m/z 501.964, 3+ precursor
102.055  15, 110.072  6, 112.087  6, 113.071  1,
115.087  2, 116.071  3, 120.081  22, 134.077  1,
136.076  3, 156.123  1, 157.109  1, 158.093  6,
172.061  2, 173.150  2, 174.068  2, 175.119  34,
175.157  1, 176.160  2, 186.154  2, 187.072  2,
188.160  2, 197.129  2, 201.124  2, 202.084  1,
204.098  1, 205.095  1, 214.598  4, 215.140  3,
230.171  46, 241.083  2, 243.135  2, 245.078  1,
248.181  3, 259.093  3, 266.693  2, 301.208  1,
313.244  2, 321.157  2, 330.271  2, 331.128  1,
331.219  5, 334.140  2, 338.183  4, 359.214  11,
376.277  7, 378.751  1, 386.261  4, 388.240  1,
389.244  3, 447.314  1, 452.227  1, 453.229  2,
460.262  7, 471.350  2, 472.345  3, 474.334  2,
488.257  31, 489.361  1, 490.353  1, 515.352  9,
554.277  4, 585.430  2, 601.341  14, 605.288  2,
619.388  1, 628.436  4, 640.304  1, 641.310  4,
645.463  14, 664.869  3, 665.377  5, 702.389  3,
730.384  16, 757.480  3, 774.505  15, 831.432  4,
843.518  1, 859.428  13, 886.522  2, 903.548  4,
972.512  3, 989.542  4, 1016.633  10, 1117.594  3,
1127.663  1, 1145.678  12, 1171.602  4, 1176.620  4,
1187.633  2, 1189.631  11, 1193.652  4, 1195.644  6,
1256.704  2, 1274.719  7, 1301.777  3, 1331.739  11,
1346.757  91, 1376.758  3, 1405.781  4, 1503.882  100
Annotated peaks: y1 +R 175.119, y2(2+) +K[TMT6plex] 266.693, y3 +L 645.463, y4 +E 774.505, y5 +E 903.548, y6 +I 1016.633, y7 +E 1145.678, b1 +[TMT6plex]-E 359.214, b2 +E 488.257, b3 +I 601.341, b4 +E 730.384, b5 +E 859.428, b6 +L 972.512, y1-H2O 157.109, y1-NH3 158.093, y2-NH3 515.352, y3-NH3 628.436, y4-NH3 757.480, y4-H2O(2+) 378.751, y5-NH3 886.522, y7-H2O 1127.663, a1 331.219, a2 460.262, a4 702.389, a5 831.432, precursor 1503.882, imm(E) 102.055, imm(R-NH3) 112.087, tag ion 230.171
Interpretation: [TMT6plex]-EEIEELK[TMT6plex]R (0.99)
Mods: a TMT 6/10/11-plex tag on the N-terminus and a TMT 6/10/11-plex tag on K7; Formula: C60[13C]8H116N14[15N]2O21; Calculated monoisotopic mass: 1502.8710 Da; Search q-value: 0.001; Source protein: General vesicular transport factor p115 (USO1, O60763); Protein's organism: Homo sapiens; Neutral mass: 1502.870 Da; Order not fixed by the main ion series: none

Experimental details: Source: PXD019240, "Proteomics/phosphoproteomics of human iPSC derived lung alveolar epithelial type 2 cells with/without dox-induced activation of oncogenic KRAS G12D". Taxon: Homo sapiens. Conditions of this sample: strain: iPSC line with NKX2-1 GFP and SFTPC tdTomato reporters; material: iPSC-derived alveolar epithelial type 2 cells; genotype: doxycycline-inducible KRAS G12D in AAVS1; extract: whole proteome; tmt mix: doxycycline vs vehicle. Enzyme used for proteolysis: trypsin. Data acquired on Q Exactive HF-X. Fragments with a clear isotope pattern were recalculated as singly charged ions.